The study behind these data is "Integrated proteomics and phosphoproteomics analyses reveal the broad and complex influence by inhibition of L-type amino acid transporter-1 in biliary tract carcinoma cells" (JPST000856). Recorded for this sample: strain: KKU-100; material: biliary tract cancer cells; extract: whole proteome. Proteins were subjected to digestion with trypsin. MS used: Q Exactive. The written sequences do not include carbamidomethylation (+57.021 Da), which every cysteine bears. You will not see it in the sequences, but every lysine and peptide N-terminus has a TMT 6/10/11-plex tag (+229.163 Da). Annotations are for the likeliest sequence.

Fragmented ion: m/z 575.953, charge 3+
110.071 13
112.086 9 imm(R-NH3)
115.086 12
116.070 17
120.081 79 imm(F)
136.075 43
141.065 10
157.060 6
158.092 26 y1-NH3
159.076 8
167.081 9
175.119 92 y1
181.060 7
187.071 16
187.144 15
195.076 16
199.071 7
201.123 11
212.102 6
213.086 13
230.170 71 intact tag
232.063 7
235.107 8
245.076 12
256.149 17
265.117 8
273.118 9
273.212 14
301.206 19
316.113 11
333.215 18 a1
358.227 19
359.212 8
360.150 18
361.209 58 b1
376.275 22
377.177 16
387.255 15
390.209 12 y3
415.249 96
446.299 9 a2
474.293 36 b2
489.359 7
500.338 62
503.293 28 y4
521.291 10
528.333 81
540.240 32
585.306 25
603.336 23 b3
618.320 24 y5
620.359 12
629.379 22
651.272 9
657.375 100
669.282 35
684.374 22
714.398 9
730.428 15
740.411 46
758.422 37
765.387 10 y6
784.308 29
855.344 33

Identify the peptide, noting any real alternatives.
{"MIEQDDFDINTR": 0.90}